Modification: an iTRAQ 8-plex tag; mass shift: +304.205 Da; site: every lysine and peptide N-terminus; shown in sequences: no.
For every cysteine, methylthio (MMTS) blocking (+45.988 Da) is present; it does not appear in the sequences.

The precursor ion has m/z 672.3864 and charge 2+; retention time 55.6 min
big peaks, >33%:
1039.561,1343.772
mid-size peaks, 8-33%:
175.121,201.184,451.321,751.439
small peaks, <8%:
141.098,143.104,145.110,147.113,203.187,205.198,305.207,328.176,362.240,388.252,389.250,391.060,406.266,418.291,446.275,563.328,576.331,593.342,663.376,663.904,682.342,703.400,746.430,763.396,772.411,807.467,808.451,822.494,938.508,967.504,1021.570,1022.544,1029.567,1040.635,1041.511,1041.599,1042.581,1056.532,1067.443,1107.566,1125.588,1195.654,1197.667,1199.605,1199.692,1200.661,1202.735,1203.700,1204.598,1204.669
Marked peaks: 175.12 = y(1); 446.28 = y(4); 593.34 = y(5); 807.47 = y(7); 938.51 = y(8); 406.27 = b(1); 751.44 = b(4); 967.50 = b(6)-H2O; 663.38 = precursor-H2O 2+; 1343.77 = precursor
ID: TMTLFSALR
Estimated probability: 99%
Calculated monoisotopic mass: 1342.7586 Da | Error: -0.2 ppm | Share of listed intensity explained: 46% | Bonds covered: 5 of 8 | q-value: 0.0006 | Species: Homo sapiens | Measured neutral mass: 1342.758 Da

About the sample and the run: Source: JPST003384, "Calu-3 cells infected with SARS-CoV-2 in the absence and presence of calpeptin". Sample organism: Homo sapiens. Sample conditions: strain: Calu-3; material: cells. Enzymatic digestion was performed using trypsin. The peptides were measured on TripleTOF 5600.